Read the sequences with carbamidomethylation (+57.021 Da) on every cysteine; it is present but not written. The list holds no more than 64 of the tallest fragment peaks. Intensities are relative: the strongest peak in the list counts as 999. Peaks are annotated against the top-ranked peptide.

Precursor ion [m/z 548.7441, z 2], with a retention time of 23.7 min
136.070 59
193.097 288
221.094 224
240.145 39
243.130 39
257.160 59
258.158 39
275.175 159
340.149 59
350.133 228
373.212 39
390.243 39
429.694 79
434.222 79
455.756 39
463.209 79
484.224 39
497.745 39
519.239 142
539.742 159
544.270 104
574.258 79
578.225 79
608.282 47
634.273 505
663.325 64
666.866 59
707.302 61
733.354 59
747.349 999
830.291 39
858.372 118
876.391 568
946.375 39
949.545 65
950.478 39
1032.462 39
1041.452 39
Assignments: 747.35 [y6]; 876.39 [y7]; 634.27 [y5]; 193.10 [a2]; 350.13 [b3]; 221.09 [b2]; 275.18 [y2]; 539.74 [parent-H2O++]; 519.24 [y4]; 858.37 [y7-H2O]; 429.69 [y7-H2O++]; 707.30 [b6]; 257.16 [y2-H2O]
Putative IDs:
- GYELDEDQK (confident)
Molecular formula: C46H69N11O20 | Mass error: +1.5 ppm | Share of listed intensity explained: 73% | Species: Mus musculus | Observed mass: 1095.474 Da | Stretches of unproven order: G1-Y2, Q8-K9

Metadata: In terms of species, the sample is from Mus musculus. The sample: time: adult. The digestion used trypsin. MS used: TripleTOF 5600.